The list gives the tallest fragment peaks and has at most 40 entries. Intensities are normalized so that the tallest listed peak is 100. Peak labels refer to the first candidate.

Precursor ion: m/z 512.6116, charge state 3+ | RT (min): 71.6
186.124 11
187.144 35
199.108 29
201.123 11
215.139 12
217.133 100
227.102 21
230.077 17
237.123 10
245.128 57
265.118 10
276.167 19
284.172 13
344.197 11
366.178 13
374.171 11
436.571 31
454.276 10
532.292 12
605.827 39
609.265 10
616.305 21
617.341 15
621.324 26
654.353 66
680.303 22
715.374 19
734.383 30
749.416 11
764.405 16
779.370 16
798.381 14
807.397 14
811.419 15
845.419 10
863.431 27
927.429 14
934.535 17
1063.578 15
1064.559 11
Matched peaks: 284.172 = y2, 454.276 = y4, 617.341 = y5, 764.405 = y6, 1064.559 = y10, 215.139 = b2, 187.144 = a2
Top candidate: LTKETAGAFYAVHK (confidence 90%)
Chemical formula: C71H110N18O20
Monoisotopic mass: 1534.8144 Da
Precursor error: -0.9 ppm
Matched intensity: 13%
Cleavages seen: 6 of 13
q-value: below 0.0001
From protein: Nucleoside diphosphate kinase (ndk, Q8KAZ6)
Protein's organism: Chlorobaculum tepidum
Measured neutral mass: 1534.813 Da
Stretches of unproven order: L1-T2, K3-E4, T5-A8, A11-V12, H13-K14

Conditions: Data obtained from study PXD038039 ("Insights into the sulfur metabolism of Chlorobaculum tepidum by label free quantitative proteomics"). The sample derives from Chlorobaculum tepidum TLS. Experimental condition: material: whole cell lysate; time: 40 hours post incubation. Proteins were cut into peptides with trypsin. The technique used to fragment the peptides was HCD.